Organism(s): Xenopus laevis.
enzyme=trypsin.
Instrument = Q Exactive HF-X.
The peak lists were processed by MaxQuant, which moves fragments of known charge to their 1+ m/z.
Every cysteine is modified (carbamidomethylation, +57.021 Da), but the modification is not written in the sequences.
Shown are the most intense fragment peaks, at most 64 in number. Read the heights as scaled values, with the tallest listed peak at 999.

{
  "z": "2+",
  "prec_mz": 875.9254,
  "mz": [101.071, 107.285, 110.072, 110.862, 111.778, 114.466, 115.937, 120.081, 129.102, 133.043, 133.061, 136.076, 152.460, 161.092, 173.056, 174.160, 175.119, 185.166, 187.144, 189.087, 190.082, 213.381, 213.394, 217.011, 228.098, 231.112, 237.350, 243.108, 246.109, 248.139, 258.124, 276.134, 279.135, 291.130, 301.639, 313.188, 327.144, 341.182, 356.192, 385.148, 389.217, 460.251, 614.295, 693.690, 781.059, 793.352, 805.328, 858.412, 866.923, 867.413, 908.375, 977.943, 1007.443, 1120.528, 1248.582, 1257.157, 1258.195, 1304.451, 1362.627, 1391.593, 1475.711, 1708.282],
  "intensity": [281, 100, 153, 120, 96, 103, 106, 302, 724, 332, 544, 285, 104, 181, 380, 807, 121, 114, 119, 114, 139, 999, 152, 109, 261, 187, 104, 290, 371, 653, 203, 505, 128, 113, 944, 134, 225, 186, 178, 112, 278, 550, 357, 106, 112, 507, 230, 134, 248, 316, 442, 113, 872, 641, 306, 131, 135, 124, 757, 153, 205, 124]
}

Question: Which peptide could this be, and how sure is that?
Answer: QFINQIVDSMDVGER - secure

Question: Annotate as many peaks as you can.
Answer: 101.071 a1, 120.081 imm. F, 175.119 y1, 243.108 int NQ, 248.139 a2, 258.124 b2-H2O, 276.134 b2, 356.192 int INQ, 389.217 b3, 460.251 y4, 614.295 b5-NH3, 793.352 y7, 866.923 precursor-H2O(2+), 867.413 precursor-NH3(2+), 908.375 y8, 1007.443 y9, 1120.528 y10, 1248.582 y11, 1362.627 y12, 1475.711 y13

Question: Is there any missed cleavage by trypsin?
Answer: None present.